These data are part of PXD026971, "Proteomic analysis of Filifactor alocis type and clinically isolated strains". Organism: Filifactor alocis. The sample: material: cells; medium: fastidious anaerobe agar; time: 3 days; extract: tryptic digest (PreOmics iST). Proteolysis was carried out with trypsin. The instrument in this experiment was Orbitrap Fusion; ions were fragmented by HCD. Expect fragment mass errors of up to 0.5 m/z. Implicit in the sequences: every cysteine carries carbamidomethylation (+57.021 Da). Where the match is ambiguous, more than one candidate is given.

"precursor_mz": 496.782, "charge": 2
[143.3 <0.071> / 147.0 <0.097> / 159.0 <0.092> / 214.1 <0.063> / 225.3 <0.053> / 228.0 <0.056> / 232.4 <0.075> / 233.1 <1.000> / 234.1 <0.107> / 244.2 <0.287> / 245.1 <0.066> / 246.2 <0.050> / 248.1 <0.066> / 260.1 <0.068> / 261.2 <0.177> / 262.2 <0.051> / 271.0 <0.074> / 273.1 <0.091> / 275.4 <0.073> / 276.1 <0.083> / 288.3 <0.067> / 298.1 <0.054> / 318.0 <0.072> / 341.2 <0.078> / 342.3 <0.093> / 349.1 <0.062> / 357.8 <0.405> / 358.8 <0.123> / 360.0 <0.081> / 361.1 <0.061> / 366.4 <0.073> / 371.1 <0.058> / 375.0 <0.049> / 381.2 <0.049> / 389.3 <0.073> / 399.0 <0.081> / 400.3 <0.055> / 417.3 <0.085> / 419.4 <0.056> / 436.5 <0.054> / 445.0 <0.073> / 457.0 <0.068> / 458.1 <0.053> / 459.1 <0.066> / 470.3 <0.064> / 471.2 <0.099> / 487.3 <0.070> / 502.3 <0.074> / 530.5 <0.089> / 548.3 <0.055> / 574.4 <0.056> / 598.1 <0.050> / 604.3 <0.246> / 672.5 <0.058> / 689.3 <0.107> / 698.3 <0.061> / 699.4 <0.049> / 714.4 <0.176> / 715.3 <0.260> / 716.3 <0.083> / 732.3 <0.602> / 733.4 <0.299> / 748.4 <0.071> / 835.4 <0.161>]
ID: FIQFVNPK
Match confidence: near certain
PTMs: none
Monoisotopic mass: 991.5491 Da
Intensity explained: 43%
Cleavages seen: 4 of 7
From protein: Histidinol-phosphate transaminase (HMPREF0389_00117, D6GRB2)
Residues: 90-97
Organism: Filifactor alocis
Stretches of unproven order: F1-I2, F4-N6
Peak labels:
  147.0 y1
  233.1 a2
  244.2 y2
  261.2 b2
  341.2 y3-NH3
  371.1 b3-H2O
  604.3 y5
  715.3 y6-NH3
  716.3 y6-NH3 isotope
  732.3 y6
  733.4 y6 isotope